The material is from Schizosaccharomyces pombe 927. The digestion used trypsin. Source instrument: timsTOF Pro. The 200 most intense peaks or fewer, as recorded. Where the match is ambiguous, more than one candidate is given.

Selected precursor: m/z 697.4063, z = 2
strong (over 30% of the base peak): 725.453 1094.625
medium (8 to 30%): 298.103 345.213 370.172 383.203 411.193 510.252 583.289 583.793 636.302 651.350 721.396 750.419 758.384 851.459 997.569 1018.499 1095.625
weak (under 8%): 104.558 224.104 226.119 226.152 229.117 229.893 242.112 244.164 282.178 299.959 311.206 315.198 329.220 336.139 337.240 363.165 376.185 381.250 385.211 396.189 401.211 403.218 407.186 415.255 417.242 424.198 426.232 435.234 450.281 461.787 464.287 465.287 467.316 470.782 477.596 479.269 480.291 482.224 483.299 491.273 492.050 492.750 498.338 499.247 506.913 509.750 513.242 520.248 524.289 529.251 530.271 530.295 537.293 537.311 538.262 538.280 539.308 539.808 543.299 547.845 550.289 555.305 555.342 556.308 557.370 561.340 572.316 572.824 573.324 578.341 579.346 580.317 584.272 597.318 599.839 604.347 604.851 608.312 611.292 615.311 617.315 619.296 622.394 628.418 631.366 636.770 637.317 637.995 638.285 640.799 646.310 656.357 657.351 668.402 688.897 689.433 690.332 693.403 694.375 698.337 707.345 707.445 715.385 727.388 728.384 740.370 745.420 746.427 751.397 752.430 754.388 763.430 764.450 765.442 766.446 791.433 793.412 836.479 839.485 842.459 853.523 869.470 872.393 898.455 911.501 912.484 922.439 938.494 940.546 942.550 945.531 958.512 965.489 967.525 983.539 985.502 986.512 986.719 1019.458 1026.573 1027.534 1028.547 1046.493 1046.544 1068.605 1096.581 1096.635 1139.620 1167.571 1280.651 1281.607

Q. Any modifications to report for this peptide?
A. No.

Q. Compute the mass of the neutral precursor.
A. Subtract 1.00728 from the m/z and multiply the result by 2: 1392.798 Da.

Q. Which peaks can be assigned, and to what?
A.
| m/z | ion |
|---|---|
| 224.104 | internal PGS-18 |
| 242.112 | internal PGS |
| 244.164 | y(2) |
| 282.178 | b(3)-18 |
| 345.213 | y(3) |
| 370.172 | internal PGSQ |
| 381.250 | internal PALV |
| 470.782 | y(9)^2 |
| 538.262 | internal PGSQPA |
| 539.308 | y(11)-17^2 |
| 557.370 | y(5) |
| 579.346 | internal PALVTP |
| 604.347 | y(12)^2 |
| 604.851 | y(12)^2 iso1 |
| 651.350 | b(7)-18 |
| 688.897 | precursor-17^2 |
| 707.445 | y(7)-18 |
| 725.453 | y(7) |
| 836.479 | y(8)-17 |
| 853.523 | y(8) |
| 940.546 | y(9) |
| 997.569 | y(10) |
| 1094.625 | y(11) |
| 1095.625 | y(11) iso1 |
| 1096.635 | y(11) iso2 |

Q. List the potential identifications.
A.
* VSIPGSQPALVTPK [secure, 99%]

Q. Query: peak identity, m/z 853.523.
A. What appears at m/z 853.523 is y(8), namely the last 8 residues (QPALVTPK), charge 1+.

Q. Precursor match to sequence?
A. The computed m/z is 697.4061; the error is therefore +0.3 ppm.